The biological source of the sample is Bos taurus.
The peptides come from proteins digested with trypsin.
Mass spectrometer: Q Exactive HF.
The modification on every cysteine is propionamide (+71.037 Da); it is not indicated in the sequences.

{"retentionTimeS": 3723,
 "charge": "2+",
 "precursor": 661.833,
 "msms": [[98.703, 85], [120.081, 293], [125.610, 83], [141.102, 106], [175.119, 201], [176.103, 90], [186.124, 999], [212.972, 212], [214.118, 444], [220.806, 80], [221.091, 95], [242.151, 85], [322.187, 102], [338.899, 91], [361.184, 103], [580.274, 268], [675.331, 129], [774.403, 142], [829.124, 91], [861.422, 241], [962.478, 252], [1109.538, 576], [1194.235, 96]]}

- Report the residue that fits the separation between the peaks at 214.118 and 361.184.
  Here the gap is 147.066, a match for phenylalanine (F) with its residue mass of 147.068.

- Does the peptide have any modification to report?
  The answer is no.

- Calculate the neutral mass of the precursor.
  First m/z − 1.00728, then × 2: 1321.651 Da.

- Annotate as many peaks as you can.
  175.119 = y_1 | 675.331 = y_5 | 774.403 = y_6 | 861.422 = y_7 | 962.478 = y_8 | 1109.538 = y_9 | 214.118 = b_2 | 361.184 = b_3 | 186.124 = a_2 | 120.081 = imm F

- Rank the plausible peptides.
  NVFTSVEELER
Conf.: confident, 99%

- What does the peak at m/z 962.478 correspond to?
  The annotation at m/z 962.478 is y_8, which stands for the last 8 residues (TSVEELER), charge 1+.

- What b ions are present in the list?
  b2 and b3.